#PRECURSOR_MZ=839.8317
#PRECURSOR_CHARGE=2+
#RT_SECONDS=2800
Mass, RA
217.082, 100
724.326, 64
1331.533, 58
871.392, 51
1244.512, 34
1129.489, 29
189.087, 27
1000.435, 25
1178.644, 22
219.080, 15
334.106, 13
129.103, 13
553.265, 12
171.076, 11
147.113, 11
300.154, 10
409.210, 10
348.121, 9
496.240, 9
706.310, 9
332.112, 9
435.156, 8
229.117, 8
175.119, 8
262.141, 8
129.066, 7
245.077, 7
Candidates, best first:
* TDMSDEEFGNGSFDK (confidence 99%)
Chemical formula: C69H99N17O30S | Error: +1.4 ppm | Share of listed intensity explained: 89% | Protein: YjbH domain-containing protein (Pden_4134, A1B9K4) | Residues: 655-669 | Organism: Paracoccus denitrificans | Measured neutral mass: 1677.649 Da | Order not fixed by the main ion series: T1-D2, G9-N10
Peaks accounted for:
mz,ion
129.10,y1-H2O
147.11,y1
189.09,a2
217.08,b2
219.08,internal MS
245.08,internal DE
262.14,y2
332.11,internal SDE
334.11,internal DMS
348.12,b3
409.21,y3
435.16,b4
496.24,y4
553.27,y5
706.31,y7-H2O
724.33,y7
871.39,y8
1000.44,y9
1129.49,y10
1244.51,y11
1331.53,y12

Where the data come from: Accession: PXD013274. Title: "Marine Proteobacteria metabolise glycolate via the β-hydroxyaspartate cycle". The material is from Paracoccus denitrificans PD1222. Sample details: strain: PD1222; material: cells; time: mid-exponential phase; extract: SDS lysate, tryptic peptides (SP3). Digested with trypsin. The instrument in this experiment was Q Exactive.